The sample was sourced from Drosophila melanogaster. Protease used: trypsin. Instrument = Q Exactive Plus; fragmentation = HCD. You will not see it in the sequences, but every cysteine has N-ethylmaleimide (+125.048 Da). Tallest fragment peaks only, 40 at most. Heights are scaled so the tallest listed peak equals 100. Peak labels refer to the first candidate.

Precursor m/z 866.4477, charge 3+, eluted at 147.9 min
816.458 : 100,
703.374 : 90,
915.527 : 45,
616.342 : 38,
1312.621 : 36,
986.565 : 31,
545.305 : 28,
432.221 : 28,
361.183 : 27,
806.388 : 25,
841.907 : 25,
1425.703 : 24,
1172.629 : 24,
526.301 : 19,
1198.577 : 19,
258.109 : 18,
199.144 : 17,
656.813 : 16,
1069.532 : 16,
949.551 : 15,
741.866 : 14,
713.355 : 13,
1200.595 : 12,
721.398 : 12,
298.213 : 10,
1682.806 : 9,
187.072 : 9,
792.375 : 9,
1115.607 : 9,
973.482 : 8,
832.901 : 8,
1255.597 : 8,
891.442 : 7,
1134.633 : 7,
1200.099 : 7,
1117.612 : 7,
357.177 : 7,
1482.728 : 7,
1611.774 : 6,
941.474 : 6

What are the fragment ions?
361.183 = y3+ +GER; 432.221 = y4+ +A; 545.305 = y5+ +L; 616.342 = y6+ +A; 703.374 = y7+ +S; 816.458 = y8+ +L; 915.527 = y9+ +V; 986.565 = y10+ +A; 1115.607 = y11+ +E; 1172.629 = y12+ +G; 1200.099 = y23++; 199.144 = b2+ +VV; 298.213 = b3+ +V; 941.474 = b8+; 1069.532 = b9+ +Q; 1198.577 = b10+ +Q[Deamidated]; 1255.597 = b11+ +G; 1312.621 = b12+ +G; 656.813 = b12++; 1425.703 = b13+ +L; 713.355 = b13++; 1482.728 = b14+ +G; 741.866 = b14++; 1611.774 = b15+ +E; 806.388 = b15++; 1682.806 = b16+ +A; 841.907 = b16++; 891.442 = b17++ +V; 832.901 = b16-H2O++; 187.072 = Q[Deamidated]G internal; 258.109 = QQ[Deamidated] internal; 357.177 = Q[Deamidated]GGL internal; 1200.595 = y23++ iso1

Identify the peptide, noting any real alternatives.
VVVVEDHYQQ[Deamidated]GGLGEAVLSALAGER
Assignment confidence: 95%

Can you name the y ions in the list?
y3, y4, y5, y6, y7, y8, y9, y10, y11, y12 and y23.

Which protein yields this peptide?
transketolase (Tkt, Q9VHN7), residues 560 to 584.